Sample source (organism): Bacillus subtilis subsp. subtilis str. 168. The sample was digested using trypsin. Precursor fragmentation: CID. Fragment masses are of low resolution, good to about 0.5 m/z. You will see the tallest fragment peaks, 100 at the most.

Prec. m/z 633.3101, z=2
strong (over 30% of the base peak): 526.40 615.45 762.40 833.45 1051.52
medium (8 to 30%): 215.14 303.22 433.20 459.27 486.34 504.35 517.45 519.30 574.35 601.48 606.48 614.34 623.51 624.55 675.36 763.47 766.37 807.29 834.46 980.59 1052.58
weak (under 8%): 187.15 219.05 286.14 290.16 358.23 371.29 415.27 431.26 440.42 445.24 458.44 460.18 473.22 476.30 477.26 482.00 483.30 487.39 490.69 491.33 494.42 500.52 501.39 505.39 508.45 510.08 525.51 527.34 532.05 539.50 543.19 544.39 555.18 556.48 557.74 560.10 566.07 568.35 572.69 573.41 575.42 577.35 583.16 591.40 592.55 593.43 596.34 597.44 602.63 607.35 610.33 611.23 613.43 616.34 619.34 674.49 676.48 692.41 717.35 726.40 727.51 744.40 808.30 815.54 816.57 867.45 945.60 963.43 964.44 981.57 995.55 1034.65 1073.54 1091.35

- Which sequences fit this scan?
  TIAM[Oxidation]ASTDGVQR
Posterior probability: 99%

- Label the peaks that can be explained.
  a2 = 187.15, b2 = 215.14, y2 = 303.22, b4-18 = 415.27, b4 = 433.20, y4 = 459.27, y4 isotope = 460.18, a5 = 476.30, b5-18 = 486.34, b5-18 isotope = 487.39, b5 = 504.35, b5 isotope = 505.39, y10-18^2+ = 517.45, y10^2+ = 526.40, y5 = 574.35, y5 isotope = 575.42, b6 = 591.40, precursor-18^2+ = 624.55, y6 = 675.36, y6 isotope = 676.48, b7 = 692.41, y7-18 = 744.40, y7 = 762.40, y7 isotope = 763.47, b8 = 807.29, b8 isotope = 808.30, y8 = 833.45, y8 isotope = 834.46, y9 = 980.59, y9 isotope = 981.57, y10 = 1051.52, y10 isotope = 1052.58, b11-18 = 1073.54

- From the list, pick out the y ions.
  y2, y4, y5, y6, y7, y8, y9 and y10.

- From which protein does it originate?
  ATP synthase subunit beta (atpD, P37809), residues 61 to 72.

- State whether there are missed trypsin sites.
  The peptide contains none.